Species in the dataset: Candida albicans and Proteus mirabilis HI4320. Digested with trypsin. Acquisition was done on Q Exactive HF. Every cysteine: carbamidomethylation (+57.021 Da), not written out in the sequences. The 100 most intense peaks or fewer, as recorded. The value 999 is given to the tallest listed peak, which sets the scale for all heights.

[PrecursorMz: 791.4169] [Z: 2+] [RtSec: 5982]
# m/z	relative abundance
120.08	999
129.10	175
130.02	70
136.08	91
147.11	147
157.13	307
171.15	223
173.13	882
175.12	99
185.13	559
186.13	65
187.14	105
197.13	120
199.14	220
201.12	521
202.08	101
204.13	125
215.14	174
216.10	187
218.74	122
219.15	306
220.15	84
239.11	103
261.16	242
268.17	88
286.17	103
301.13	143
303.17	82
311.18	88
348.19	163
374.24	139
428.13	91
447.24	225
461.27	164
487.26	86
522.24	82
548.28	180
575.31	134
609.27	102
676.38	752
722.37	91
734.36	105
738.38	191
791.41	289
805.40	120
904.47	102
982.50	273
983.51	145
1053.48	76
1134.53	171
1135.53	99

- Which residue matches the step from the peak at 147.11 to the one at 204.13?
  The gap amounts to 57.02; the matching residue is glycine (G) at residue mass 57.02.

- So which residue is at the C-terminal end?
  Lysine, written K.

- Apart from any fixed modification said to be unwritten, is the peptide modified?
  No modification to report.

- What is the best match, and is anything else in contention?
  IAITNSPFYNSLGGK (98%)

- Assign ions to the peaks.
  Imm-F 120.08, y1-H2O 129.10, Imm-Y 136.08, y1 147.11, a2 157.13, b2 185.13, y2 204.13, y3 261.16, internal-AIT-H2O 268.17, internal-AIT 286.17, y4 374.24, y5 461.27, internal-PFYN 522.24, y6 575.31, internal-PFYNS 609.27, y7 738.38, y9 982.50, y9 M+1 983.51

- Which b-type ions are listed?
  b2.